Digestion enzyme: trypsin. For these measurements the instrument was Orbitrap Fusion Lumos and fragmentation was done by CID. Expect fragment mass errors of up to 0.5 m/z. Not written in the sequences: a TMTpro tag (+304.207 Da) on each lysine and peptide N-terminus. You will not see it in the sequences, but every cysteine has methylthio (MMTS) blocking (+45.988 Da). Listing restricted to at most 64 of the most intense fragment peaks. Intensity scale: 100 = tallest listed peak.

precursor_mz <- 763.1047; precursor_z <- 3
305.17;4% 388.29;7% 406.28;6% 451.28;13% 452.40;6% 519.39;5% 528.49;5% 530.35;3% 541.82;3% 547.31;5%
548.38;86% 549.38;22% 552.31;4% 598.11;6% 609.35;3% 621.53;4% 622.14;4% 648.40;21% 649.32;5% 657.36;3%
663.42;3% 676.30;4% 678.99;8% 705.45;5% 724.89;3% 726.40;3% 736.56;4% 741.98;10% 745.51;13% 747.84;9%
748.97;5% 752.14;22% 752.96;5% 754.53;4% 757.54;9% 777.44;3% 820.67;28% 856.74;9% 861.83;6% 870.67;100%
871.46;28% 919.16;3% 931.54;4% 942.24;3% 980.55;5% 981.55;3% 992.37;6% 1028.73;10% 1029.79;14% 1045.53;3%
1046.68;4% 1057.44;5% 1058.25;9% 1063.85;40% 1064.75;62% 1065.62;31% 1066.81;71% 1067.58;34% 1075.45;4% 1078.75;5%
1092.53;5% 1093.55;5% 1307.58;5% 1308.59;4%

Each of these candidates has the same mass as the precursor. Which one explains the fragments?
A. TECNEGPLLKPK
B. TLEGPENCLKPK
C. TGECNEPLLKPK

Answer B: TLEGPENCLKPK.

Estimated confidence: confident
Annotation: 451.28 is y1 +K | 548.38 is y2 +P | 980.55 is y3 +K | 678.99 is y6^2 +NCL | 820.67 is y9^2 +GPE | 406.28 is b1 +T | 519.39 is b2 +L | 648.40 is b3 +E | 705.45 is b4 +G | 931.54 is b6 +PE | 1045.53 is b7 +N | 1307.58 is b9 +CL | 870.67 is b10^2 +K | 919.16 is b11^2 +P | 530.35 is y2-18 | 757.54 is prec-18^3 | 549.38 is y2 M+1 | 649.32 is b3 M+1 | 981.55 is y3 M+1 | 1308.59 is b9 M+1